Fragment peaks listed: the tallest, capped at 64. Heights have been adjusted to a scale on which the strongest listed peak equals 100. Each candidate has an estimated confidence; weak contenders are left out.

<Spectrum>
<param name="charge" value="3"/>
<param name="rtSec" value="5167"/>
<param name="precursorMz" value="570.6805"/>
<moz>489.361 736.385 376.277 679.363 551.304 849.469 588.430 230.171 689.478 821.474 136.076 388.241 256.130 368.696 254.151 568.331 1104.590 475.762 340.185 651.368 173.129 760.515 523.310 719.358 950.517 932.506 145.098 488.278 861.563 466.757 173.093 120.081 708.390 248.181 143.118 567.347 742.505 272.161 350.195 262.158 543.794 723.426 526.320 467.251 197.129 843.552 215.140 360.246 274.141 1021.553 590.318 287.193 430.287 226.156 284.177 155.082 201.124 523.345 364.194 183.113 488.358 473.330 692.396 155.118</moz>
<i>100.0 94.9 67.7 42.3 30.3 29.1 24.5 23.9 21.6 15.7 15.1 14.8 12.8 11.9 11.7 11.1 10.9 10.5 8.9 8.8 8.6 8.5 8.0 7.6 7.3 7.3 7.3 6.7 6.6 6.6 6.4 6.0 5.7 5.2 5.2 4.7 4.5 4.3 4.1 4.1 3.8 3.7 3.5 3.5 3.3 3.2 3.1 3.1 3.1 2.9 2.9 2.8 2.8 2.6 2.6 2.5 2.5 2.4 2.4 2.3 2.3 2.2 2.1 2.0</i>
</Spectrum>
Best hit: [TMT6plex]-GTYQGLTATVLK[TMT6plex]
Conf.: 99%
Modifications: a TMT 6/10/11-plex tag on the N-terminus and a TMT 6/10/11-plex tag on K12 | Error: +3.9 ppm | Explained intensity: 84% | Cleavages seen: 11 of 11 | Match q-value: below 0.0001 | Protein's organism: Mus musculus | Neutral mass: 1709.020 Da
Ions assigned:
- y2, 489.361
- b5, 736.385
- y1, 376.277
- b4, 679.363
- b3, 551.304
- b6, 849.469
- y3, 588.430
- intact tag, 230.171
- y4, 689.478
- a6, 821.474
- Y immonium, 136.076
- b2, 388.241
- internal-TAT-H2O, 256.130
- internal-GLT-H2O, 254.151
- b9-H2O, 1104.590
- a4, 651.368
- internal-TV-CO, 173.129
- y5, 760.515
- a3, 523.310
- b5-NH3, 719.358
- b7, 950.517
- b7-H2O, 932.506
- internal-TA-CO, 145.098
- y6, 861.563
- internal-TA, 173.093
- a5, 708.390
- y5-H2O, 742.505
- internal-GLT, 272.161
- internal-LT-H2O, 197.129
- y6-H2O, 843.552
- internal-LT, 215.140
- a2, 360.246
- internal-TAT, 274.141
- b8, 1021.553
- b1, 287.193
- internal-TA-H2O, 155.082
- internal-TV, 201.124
- internal-TV-H2O, 183.113

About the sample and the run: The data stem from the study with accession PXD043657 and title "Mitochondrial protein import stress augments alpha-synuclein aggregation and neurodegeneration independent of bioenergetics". Origin (species): Mus musculus. The sample: material: spinal cord, Triton X-100 insoluble fraction; extract: 0.5% Triton X-100 insoluble fraction. The digestion used trypsin. Spectrometer: Orbitrap Fusion Lumos.